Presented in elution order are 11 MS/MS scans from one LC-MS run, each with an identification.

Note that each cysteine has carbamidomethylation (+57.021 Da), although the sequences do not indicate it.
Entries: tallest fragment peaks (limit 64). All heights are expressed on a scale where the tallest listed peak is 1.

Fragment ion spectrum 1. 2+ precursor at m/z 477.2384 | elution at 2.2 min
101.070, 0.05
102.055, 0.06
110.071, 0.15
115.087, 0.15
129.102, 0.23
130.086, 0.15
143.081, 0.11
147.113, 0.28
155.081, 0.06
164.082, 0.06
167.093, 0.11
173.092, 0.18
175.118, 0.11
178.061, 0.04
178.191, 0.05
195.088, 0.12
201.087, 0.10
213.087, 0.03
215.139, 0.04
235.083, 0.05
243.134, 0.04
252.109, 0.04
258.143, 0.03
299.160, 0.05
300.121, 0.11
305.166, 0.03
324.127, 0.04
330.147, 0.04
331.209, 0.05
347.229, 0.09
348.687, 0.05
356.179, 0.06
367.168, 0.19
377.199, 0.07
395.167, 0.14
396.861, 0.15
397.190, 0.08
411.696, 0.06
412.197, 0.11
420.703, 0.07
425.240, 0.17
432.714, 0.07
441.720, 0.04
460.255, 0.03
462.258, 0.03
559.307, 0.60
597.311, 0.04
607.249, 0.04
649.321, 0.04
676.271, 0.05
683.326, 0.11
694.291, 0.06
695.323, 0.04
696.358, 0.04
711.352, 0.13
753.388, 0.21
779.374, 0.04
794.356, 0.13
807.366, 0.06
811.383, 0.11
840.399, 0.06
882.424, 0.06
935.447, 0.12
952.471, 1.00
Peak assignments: 147.113 y1+; 347.229 y3+; 462.258 y4+; 559.307 y5+; 696.358 y6+; 348.687 y6++; 753.388 y7+; 377.199 y7++; 882.424 y8+; 441.720 y8++; 201.087 b2+; 395.167 b4+; 607.249 b6+; 807.366 b8+; 129.102 y1-H2O+; 130.086 y1-NH3+; 432.714 y8-H2O++; 676.271 b7-H2O+; 173.092 a2+; 300.121 internal PDS; 102.055 immonium E; 110.071 immonium H
Candidate: AEGHPDSLK, probability 99%

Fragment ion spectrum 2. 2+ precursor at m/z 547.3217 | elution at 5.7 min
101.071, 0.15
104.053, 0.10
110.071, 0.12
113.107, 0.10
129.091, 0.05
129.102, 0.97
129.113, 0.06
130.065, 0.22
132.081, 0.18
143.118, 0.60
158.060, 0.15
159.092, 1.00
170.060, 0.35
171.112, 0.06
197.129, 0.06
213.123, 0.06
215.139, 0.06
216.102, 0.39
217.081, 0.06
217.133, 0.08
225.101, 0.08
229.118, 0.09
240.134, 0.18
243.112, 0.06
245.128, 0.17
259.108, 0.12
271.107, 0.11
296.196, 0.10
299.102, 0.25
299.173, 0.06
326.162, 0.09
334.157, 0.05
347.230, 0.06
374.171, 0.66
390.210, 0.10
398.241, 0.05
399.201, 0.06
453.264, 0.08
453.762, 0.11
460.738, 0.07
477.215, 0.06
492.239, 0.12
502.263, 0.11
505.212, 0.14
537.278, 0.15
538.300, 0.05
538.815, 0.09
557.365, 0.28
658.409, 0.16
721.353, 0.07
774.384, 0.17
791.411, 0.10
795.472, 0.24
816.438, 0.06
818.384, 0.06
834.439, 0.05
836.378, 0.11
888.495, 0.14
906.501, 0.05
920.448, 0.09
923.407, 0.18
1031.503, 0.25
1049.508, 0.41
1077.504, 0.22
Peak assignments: 347.230 y3+; 557.365 y5+; 658.409 y6+; 795.472 y7+; 398.241 y7++; 171.112 b2+; 299.173 b3+; 537.278 b5+; 834.439 b8+; 129.102 y1-H2O+; 906.501 y8-NH3+; 453.264 y8-H2O++; 453.762 y8-NH3++; 816.438 b8-H2O+; 143.118 a2+; 538.815 precursor-NH3++; 101.071 immonium Q; 110.071 immonium H
Candidate: GIQHTPISIK, probability 99%

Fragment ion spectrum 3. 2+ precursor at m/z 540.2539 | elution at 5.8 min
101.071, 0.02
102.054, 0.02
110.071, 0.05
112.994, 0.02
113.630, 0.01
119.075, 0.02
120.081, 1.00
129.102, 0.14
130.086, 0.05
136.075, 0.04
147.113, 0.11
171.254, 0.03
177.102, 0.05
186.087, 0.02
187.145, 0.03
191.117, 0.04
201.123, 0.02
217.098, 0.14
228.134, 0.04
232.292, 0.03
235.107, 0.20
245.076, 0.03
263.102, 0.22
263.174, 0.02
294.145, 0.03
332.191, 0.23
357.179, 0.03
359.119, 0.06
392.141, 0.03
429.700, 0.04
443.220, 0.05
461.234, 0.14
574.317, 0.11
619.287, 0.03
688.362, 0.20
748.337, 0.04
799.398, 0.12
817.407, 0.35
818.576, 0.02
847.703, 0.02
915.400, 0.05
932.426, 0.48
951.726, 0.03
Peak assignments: 147.113 y1+; 817.407 y8+; 932.426 y9+; 263.102 b2+; 461.234 b4+; 129.102 y1-H2O+; 130.086 y1-NH3+; 799.398 y8-H2O+; 443.220 b4-H2O+; 915.400 b9-H2O+; 235.107 a2+; 359.119 internal DGEG; 102.054 immonium E; 120.081 immonium F
Candidate: FDVVDGEGNK, probability 90%

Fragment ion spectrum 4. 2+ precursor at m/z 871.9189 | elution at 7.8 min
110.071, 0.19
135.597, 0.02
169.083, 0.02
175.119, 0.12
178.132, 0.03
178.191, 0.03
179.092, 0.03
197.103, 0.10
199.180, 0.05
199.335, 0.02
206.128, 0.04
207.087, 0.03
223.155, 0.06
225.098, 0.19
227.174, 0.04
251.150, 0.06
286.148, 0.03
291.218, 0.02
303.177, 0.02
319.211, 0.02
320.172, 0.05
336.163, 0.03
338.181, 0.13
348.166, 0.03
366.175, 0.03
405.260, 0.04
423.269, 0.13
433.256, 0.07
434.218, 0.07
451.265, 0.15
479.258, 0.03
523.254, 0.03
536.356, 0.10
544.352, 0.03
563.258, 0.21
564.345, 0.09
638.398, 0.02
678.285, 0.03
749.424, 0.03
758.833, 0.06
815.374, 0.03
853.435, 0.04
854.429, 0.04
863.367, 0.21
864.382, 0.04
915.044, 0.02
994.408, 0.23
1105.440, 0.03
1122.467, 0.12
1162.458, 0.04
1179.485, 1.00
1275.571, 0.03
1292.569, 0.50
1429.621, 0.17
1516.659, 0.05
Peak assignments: 175.119 y1+; 303.177 y2+; 434.218 y3+; 563.258 y4+; 678.285 y5+; 863.367 y7+; 994.408 y8+; 1122.467 y9+; 1179.485 y10+; 1292.569 y11+; 1429.621 y12+; 1516.659 y13+; 758.833 y13++; 815.374 y14++; 227.174 b2+; 451.265 b4+; 564.345 b5+; 749.424 b7+; 286.148 y2-NH3+; 1105.440 y9-NH3+; 1162.458 y10-NH3+; 433.256 b4-H2O+; 199.180 a2+; 423.269 a4+; 536.356 a5+; 197.103 internal SH-CO; 207.087 internal SH-H2O; 223.155 internal HL-CO; 225.098 internal SH; 251.150 internal HL; 320.172 internal LSH-H2O; 338.181 internal LSH; 110.071 immonium H
Candidate: LLSHLGQMGQDEMQR, probability 99%

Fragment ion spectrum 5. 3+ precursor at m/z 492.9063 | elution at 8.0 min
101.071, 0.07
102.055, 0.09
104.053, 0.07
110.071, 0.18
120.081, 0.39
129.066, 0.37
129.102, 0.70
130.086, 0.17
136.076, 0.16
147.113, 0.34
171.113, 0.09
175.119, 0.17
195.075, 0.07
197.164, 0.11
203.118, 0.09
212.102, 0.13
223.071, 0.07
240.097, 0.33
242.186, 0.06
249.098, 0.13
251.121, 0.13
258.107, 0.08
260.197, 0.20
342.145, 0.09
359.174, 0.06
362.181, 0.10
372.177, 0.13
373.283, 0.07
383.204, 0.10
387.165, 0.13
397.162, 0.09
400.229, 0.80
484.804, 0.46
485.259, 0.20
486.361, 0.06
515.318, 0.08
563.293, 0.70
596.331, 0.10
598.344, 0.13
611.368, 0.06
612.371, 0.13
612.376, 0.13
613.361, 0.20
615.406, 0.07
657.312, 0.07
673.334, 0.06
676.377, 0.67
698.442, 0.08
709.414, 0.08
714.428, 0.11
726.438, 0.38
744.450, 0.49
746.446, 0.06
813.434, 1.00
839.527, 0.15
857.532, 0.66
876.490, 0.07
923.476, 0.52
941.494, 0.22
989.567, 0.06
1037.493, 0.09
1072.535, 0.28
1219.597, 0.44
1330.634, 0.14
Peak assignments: 175.119 y1+; 400.229 y3+; 563.293 y4+; 676.377 y5+; 813.434 y6+; 941.494 y7+; 1072.535 y8+; 1219.597 y9+; 258.107 b2+; 383.204 y3-NH3+; 1330.634 y10-NH3+; 240.097 b2-H2O+; 387.165 b3-H2O+; 102.055 a1+; 397.162 internal MQH; 101.071 immonium Q; 104.053 immonium M; 110.071 immonium H; 120.081 immonium F; 136.076 immonium Y
Candidate: EQFMQHLYPQR, probability 99%

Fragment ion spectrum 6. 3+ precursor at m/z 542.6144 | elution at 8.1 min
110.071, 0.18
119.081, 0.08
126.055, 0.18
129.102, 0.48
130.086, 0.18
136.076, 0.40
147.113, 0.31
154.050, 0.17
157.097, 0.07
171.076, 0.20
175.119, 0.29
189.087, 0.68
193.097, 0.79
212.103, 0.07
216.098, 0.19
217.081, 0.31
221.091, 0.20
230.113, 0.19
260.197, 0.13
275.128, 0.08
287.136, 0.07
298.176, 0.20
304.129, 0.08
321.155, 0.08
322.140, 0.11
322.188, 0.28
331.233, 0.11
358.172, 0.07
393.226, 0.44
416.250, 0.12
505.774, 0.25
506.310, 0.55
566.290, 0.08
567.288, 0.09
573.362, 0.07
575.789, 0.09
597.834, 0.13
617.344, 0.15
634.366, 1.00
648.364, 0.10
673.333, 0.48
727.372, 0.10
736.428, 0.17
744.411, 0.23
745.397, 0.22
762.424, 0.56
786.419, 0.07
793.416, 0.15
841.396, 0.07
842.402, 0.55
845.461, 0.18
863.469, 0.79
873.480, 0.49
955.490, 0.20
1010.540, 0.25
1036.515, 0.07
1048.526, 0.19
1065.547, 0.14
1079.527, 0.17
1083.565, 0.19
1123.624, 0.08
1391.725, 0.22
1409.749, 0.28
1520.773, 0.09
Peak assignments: 147.113 y1+; 260.197 y2+; 331.233 y3+; 573.362 y5+; 736.428 y6+; 873.480 y7+; 1010.540 y8+; 505.774 y8++; 1123.624 y9+; 597.834 y10++; 648.364 y11++; 1409.749 y12+; 217.081 b2+; 129.102 y1-H2O+; 130.086 y1-NH3+; 1520.773 y13-H2O+; 189.087 a2+; 287.136 internal NTA; 322.188 internal AIH; 110.071 immonium H; 136.076 immonium Y
Candidate: SENTAIHHYLEALK, probability 99%

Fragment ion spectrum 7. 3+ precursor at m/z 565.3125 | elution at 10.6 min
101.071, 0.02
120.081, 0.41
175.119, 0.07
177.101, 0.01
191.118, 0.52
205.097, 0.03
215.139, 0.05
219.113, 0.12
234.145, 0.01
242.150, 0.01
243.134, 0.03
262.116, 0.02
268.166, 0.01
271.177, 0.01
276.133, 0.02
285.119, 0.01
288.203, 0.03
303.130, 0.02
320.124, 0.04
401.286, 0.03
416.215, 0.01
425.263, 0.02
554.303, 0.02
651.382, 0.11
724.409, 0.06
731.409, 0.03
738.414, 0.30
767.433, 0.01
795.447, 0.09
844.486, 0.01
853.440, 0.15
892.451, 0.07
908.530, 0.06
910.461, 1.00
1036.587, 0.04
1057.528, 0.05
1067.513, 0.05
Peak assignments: 175.119 y1+; 288.203 y2+; 425.263 y3+; 554.303 y4+; 724.409 y6+; 795.447 y7+; 908.530 y8+; 1036.587 y9+; 243.134 b2+; 271.177 y2-NH3+; 215.139 a2+; 101.071 immonium Q
Candidate: LESSQLQIAGLEHLR, probability 90%
Probably co-isolated: AFGDSSYLLR [z=2] - 219.113 b2+; 276.133 b3+; 401.286 y3+; 651.382 y5+; 738.414 y6+; 853.440 y7+; 910.461 y8+; 1057.528 y9+

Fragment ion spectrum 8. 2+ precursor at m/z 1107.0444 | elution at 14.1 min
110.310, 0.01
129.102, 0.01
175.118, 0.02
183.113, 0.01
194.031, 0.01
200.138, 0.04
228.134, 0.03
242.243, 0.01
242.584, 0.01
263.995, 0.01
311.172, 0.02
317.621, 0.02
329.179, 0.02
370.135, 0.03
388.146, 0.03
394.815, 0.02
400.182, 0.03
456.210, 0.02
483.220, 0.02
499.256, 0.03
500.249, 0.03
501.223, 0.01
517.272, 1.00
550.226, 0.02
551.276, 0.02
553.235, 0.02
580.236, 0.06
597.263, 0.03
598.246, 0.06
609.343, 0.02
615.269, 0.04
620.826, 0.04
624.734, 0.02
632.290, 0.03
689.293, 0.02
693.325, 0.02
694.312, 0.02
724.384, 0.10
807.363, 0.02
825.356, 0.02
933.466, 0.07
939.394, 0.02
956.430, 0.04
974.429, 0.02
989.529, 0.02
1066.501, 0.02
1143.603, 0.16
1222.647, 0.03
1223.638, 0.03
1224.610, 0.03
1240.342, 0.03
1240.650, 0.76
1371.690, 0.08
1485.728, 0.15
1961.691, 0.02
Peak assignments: 175.118 y1+; 517.272 y5+; 632.290 y6+; 933.466 y9+; 1143.603 y11+; 1240.650 y12+; 620.826 y12++; 1371.690 y13+; 1485.728 y14+; 228.134 b2+; 400.182 b4+; 615.269 b6+; 499.256 y5-H2O+; 500.249 y5-NH3+; 1222.647 y12-H2O+; 1223.638 y12-NH3+; 597.263 b6-H2O+; 598.246 b6-NH3+; 200.138 a2+; 311.172 internal NTI-H2O; 329.179 internal NTI; 388.146 internal GDNT
Candidate: NLGDNTINMPPLSTIDPSGTR, probability 98%

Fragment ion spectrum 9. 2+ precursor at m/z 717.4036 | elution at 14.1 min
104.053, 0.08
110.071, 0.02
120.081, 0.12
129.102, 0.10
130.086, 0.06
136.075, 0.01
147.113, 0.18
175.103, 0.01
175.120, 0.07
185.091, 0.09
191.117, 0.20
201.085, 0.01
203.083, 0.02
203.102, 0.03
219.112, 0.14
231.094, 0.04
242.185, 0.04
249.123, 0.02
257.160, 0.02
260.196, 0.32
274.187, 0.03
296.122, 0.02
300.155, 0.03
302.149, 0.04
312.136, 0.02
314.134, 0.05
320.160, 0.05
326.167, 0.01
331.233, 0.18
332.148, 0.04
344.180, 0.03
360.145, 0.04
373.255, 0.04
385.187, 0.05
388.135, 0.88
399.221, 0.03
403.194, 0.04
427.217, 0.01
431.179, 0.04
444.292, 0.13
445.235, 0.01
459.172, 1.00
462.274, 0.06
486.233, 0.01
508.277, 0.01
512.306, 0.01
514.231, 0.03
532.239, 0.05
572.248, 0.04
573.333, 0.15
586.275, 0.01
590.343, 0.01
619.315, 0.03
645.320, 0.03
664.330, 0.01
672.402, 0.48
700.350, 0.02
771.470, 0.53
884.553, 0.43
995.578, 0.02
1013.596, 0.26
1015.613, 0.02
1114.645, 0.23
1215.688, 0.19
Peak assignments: 175.120 y1+; 274.187 y2+; 373.255 y3+; 444.292 y4+; 573.333 y5+; 672.402 y6+; 771.470 y7+; 884.553 y8+; 1013.596 y9+; 1114.645 y10+; 1215.688 y11+; 219.112 b2+; 320.160 b3+; 257.160 y2-NH3+; 995.578 y9-H2O+; 302.149 b3-H2O+; 403.194 b4-H2O+; 532.239 b5-H2O+; 645.320 b6-H2O+; 191.117 a2+; 185.091 internal TT-H2O; 201.085 internal EA; 203.102 internal TT; 249.123 internal FT; 300.155 internal VEA; 344.180 internal TEL; 399.221 internal VVEA; 120.081 immonium F
Candidate: AFTTELVVEAVVR, probability 99%

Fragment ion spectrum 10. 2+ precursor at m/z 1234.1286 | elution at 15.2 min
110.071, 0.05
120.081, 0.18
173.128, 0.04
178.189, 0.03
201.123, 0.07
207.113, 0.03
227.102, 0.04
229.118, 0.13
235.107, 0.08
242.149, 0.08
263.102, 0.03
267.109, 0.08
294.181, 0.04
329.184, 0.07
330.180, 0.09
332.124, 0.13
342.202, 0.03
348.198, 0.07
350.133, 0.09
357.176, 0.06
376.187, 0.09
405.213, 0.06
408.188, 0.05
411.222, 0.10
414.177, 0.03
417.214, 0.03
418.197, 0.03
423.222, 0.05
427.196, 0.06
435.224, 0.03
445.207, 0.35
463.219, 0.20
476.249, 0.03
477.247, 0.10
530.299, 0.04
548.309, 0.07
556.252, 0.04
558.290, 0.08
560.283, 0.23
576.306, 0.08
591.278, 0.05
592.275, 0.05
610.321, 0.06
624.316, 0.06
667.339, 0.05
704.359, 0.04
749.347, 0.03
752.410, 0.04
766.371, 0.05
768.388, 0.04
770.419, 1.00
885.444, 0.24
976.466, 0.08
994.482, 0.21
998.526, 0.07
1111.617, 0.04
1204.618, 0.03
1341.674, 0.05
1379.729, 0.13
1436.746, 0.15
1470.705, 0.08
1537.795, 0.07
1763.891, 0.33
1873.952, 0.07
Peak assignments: 294.181 y2+; 423.222 y3+; 560.283 y4+; 770.419 y6+; 885.444 y7+; 998.526 y8+; 1111.617 y9+; 1379.729 y12+; 1436.746 y13+; 1537.795 y14+; 1763.891 y16+; 229.118 b2+; 376.187 b3+; 463.219 b4+; 576.306 b5+; 704.359 b6+; 405.213 y3-H2O+; 752.410 y6-H2O+; 1873.952 y17-H2O+; 445.207 b4-H2O+; 558.290 b5-H2O+; 201.123 a2+; 435.224 a4+; 548.309 a5+; 207.113 internal FS-CO; 227.102 internal PE; 235.107 internal FS; 242.149 internal LQ; 263.102 internal DF; 267.109 internal HE; 329.184 internal SLQ; 332.124 internal DFS-H2O; 342.202 internal LID; 350.133 internal DFS; 414.177 internal HEF; 476.249 internal FSLQ; 477.247 internal PIHE; 610.321 internal PGNLID; 624.316 internal PIHEF; 110.071 immonium H; 120.081 immonium F
Candidate: LDFSLQPETGPGNLIDPIHEFK, probability 99%

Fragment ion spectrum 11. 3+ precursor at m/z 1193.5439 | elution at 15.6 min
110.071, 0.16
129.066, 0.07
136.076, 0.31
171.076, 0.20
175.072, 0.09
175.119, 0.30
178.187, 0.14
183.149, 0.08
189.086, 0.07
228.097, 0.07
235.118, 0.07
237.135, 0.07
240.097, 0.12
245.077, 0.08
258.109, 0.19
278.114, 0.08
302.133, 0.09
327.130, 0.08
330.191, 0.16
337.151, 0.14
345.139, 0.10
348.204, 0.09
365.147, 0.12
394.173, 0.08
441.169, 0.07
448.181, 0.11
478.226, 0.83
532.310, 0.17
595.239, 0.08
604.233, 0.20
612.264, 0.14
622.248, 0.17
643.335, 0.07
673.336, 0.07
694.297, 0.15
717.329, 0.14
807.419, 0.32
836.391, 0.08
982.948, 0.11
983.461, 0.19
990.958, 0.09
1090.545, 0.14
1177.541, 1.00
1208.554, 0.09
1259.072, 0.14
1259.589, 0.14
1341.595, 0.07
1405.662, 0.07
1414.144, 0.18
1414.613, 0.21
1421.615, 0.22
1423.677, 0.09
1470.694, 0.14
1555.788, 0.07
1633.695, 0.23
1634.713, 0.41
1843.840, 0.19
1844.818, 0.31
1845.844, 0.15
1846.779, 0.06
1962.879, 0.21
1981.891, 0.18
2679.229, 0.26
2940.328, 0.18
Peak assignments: 175.119 y1+; 478.226 y4+; 694.297 y6+; 1177.541 y10+; 1421.615 y12+; 1633.695 y14+; 1843.840 y16+; 990.958 y17++; 2679.229 y23+; 175.072 b2+; 1962.879 y17-H2O+; 258.109 b3-H2O+; 345.139 b4-H2O+; 622.248 b7-H2O+; 171.076 internal ST-H2O; 189.086 internal ST; 235.118 internal HP; 237.135 internal VH; 245.077 internal DE; 278.114 internal GGY; 348.204 internal HPI; 365.147 internal SGGY; 110.071 immonium H; 136.076 immonium Y
Candidate: SSTSGGYIFYTFSTVHPIPDEDSPWITDSTDR, probability 90%

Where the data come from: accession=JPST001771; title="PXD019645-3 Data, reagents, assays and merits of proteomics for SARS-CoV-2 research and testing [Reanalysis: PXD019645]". The study provides deep proteomes of cell line models used in SARS-CoV-2 research (Calu-3, Caco-2, ACE2-transfected A549, Vero E6) and follows proteome changes upon SARS-CoV-2 infection of Vero E6 cells. It also builds spectral libraries for DIA and PRM assays of viral proteins. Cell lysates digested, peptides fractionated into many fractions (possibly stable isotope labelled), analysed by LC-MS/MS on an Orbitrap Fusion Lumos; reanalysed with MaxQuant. Recorded for this sample: material: cells. The enzyme used for digestion was trypsin. MS instrument: Orbitrap Fusion Lumos.